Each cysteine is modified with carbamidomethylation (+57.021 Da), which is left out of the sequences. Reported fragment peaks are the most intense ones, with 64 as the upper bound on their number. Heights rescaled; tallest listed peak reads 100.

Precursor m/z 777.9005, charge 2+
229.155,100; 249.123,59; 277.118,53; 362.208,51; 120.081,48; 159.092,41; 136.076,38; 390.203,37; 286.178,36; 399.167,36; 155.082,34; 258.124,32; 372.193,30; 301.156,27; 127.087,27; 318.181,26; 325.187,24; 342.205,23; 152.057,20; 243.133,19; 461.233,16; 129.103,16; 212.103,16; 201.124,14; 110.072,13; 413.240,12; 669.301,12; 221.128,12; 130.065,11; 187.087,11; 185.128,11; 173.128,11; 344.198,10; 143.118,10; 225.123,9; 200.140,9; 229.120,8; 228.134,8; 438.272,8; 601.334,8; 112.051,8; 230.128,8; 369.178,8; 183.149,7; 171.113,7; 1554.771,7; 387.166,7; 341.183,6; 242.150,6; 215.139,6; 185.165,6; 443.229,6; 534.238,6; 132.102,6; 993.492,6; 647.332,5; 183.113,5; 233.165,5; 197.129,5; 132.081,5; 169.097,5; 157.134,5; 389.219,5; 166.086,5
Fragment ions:
129.10	a(2)
132.10	y(1)
136.08	Imm-Y
159.09	Imm-W
229.16	y(2)
286.18	y(3)
325.19	internal PNI
399.17	internal PWD
438.27	internal PNIL
601.33	internal PNILY
669.30	b(6)
993.49	b(9)
Call: VGNPWDPNILYGPL
Confidence in the match: 70%
Observed mass: 1553.786 Da

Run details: The analysed material came from Mus musculus. Proteins were proteolysed with trypsin. Spectra from timsTOF. Charge deconvolution was applied to those fragments whose charge was readable.